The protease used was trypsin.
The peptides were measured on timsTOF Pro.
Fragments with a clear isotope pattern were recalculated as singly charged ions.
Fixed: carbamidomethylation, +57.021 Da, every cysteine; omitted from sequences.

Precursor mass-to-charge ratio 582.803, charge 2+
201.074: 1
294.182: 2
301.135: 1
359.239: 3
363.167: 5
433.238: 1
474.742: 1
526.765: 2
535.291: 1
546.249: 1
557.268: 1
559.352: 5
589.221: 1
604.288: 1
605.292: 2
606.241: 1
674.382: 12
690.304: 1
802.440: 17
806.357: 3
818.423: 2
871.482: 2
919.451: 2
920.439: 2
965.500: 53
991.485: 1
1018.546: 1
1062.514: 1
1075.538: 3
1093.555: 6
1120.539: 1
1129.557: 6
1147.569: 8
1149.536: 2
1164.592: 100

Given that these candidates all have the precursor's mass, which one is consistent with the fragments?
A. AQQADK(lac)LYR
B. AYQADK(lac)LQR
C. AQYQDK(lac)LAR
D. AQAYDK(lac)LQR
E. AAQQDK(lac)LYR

It is C, AQYQDK(lac)LAR. Match counts for b and y ions: 2 for A, 3 for B, 10 for C, 2 for D and 1 for E.

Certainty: 0.90
Annotated peaks: 359.24 -> y3 | 559.35 -> y4 | 674.38 -> y5 | 802.44 -> y6 | 965.50 -> y7 | 1093.56 -> y8 | 363.17 -> b3 | 606.24 -> b5 | 806.36 -> b6 | 919.45 -> b7 | 474.74 -> y7-NH3++ | 1075.54 -> y8-H2O | 589.22 -> b5-NH3 | 1164.59 -> parent